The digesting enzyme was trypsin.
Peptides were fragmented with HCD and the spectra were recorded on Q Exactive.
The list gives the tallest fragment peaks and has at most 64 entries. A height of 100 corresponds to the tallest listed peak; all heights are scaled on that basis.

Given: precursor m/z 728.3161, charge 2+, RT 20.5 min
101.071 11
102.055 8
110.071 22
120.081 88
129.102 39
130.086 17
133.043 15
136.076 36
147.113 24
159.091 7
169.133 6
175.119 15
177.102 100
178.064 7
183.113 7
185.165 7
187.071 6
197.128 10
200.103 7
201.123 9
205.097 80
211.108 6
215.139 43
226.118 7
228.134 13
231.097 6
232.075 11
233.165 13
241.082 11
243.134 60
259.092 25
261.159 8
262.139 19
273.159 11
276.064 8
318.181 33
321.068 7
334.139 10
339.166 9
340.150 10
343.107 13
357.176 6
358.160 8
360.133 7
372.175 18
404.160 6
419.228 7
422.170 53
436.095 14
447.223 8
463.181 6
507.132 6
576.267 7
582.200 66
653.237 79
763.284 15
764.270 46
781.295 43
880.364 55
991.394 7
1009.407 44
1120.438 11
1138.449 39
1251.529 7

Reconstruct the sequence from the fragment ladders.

Charge 2+ and m/z 728.3161 put the neutral mass of the precursor at 1454.618 Da.

y ladder from the C-terminus, baseline water + proton = 19.018:
y1 147.113: +128.095 = K
y2 262.139: +115.026 = D
y3 422.170: +160.031 = C(+57.02)
y4 582.200: +160.030 = C(+57.02)
y5 653.237: +71.037 = A
y6 781.295: +128.058 = Q
y7 880.364: +99.069 = V
y8 1009.407: +129.043 = E
y9 1138.449: +129.042 = E
y10 1251.529: +113.080 = L/I
Gap from the last y ion to MH+: 204.10 = a gap that fits F + G (order open)

b series, reading in from the N-terminus, initial value a proton (1.007):
b2 205.097: +204.090 = a gap that fits F + G (order open)
b3 318.181: +113.084 = L/I
b4 447.223: +129.042 = E
b5 576.267: +129.044 = E

From these steps alone: {204.090}LEEVQAC[Carbamidomethyl]C[Carbamidomethyl]DK. L stands for leucine or isoleucine, which have the same mass.

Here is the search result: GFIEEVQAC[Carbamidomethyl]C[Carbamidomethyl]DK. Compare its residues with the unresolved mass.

- GF: calculated 204.090, observed 204.090
Whole peptide: calculated 1454.617 Da, measured 1454.618.

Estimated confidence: secure
Ion assignments: 177.102 -> a2, 120.081 -> immonium F, 205.097 -> b2, 653.237 -> y5, 582.200 -> y4, 243.134 -> int IE, 880.364 -> y7, 422.170 -> y3, 764.270 -> y6-17, 1009.407 -> y8, 215.139 -> int IE-28, 781.295 -> y6, 129.102 -> y1-18, 1138.449 -> y9, 318.181 -> b3, 259.092 -> int EE, 147.113 -> y1, 262.139 -> y2, 372.175 -> int IEE, 130.086 -> y1-17, 133.043 -> immonium C(cam), 763.284 -> y6-18, 436.095 -> int C[Carbamidomethyl]C[Carbamidomethyl]D, 233.165 -> int FI-28, 228.134 -> int VQ, 101.071 -> immonium Q, 1120.438 -> y9-18, 232.075 -> int AC[Carbamidomethyl], 241.082 -> int EE-18, 340.150 -> int EEV-18, 339.166 -> int EVQ-18, 261.159 -> int FI, 447.223 -> b4, 102.055 -> immonium E, 276.064 -> int C[Carbamidomethyl]D, 358.160 -> int EEV, 576.267 -> b5, 200.103 -> int QA, 321.068 -> int C[Carbamidomethyl]C[Carbamidomethyl], 419.228 -> a4, 991.394 -> y8-18, 360.133 -> int QAC[Carbamidomethyl], 1251.529 -> y10, 507.132 -> int AC[Carbamidomethyl]C[Carbamidomethyl]D, 404.160 -> y3-18, 357.176 -> int EVQ, 231.097 -> int EE-28